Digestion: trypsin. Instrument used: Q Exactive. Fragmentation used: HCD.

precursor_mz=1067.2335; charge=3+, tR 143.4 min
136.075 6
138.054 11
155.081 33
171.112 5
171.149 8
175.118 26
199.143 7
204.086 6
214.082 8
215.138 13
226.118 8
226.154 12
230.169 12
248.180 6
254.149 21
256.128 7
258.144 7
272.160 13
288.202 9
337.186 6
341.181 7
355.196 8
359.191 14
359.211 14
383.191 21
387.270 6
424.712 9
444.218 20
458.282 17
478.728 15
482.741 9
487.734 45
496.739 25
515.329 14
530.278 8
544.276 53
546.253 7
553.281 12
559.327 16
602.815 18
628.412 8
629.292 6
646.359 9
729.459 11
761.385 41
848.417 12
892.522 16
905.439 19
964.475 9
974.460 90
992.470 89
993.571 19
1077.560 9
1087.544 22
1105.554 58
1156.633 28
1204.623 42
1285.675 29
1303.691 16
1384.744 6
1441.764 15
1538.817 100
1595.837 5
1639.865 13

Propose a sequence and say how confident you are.
[+229.1629]-EVTSDSGSIVVSGLTPGVEYTYTIQVLR (prob. 99%)

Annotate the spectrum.
  136.075 imm. Y
  155.081 internal PG
  171.112 internal GL
  171.149 internal VV-CO
  175.118 y1
  199.143 internal VV
  215.138 internal LT
  230.169 tag ion
  254.149 internal PGV
  256.128 internal TPG
  258.144 internal GSI
  272.160 internal GLT
  288.202 y2
  355.196 internal TPGV
  359.191 internal SGLT
  359.211 b1
  383.191 internal PGVE
  387.270 y3
  458.282 b2
  515.329 y4
  546.253 internal PGVEY
  559.327 b3
  628.412 y5
  646.359 b4
  729.459 y6
  761.385 b5
  848.417 b6
  892.522 y7
  905.439 b7
  964.475 a8
  974.460 b8-H2O
  992.470 b8
  993.571 y8
  1077.560 a9
  1087.544 b9-H2O
  1105.554 b9
  1156.633 y9
  1204.623 b10
  1285.675 y10
  1303.691 b11
  1384.744 y11
  1441.764 y12
  1538.817 y13
  1639.865 y14

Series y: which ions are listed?
y1, y2, y3, y4, y5, y6, y7, y8, y9, y10, y11, y12, y13 and y14.